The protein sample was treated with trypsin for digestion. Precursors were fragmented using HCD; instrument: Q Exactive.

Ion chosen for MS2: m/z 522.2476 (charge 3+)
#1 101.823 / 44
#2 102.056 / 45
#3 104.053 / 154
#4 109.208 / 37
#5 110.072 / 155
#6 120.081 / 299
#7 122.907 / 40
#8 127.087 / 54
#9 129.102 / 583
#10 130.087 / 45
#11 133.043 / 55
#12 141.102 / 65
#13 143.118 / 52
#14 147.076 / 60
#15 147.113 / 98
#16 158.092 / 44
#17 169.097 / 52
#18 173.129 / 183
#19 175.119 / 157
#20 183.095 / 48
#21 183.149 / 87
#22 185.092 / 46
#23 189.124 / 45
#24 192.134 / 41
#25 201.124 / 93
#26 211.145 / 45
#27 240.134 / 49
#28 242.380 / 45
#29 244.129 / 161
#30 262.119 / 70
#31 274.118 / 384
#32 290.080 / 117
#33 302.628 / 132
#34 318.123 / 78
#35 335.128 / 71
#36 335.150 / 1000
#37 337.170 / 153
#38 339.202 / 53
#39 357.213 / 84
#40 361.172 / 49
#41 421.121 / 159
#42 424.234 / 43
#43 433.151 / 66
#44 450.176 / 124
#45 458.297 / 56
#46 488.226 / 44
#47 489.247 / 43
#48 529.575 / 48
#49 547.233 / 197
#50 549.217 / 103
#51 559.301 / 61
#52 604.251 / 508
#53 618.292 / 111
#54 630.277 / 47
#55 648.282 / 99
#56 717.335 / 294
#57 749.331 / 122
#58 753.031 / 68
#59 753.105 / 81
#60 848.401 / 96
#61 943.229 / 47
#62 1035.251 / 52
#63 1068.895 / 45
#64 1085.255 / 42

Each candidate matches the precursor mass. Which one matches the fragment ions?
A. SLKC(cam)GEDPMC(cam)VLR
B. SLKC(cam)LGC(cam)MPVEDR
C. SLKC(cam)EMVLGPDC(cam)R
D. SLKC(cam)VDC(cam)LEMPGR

C, SLKC(cam)EMVLGPDC(cam)R.

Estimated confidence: secure, 99%
Interpreted peaks:
102.06: immonium E
104.05: immonium M
133.04: immonium C(cam)
158.09: y(1)-NH3
173.13: a(2)
175.12: y(1)
201.12: b(2)
274.12: y(4)²⁺
290.08: int(C(cam)E)
302.63: y(5)²⁺
318.12: y(2)-NH3
335.15: y(2)
421.12: int(C(cam)EM)
433.15: y(3)-NH3
450.18: y(3)
489.25: b(4)
547.23: y(4)
549.22: int(KC(cam)EM)
604.25: y(5)
618.29: b(5)
717.34: y(6)
749.33: b(6)
848.40: b(7)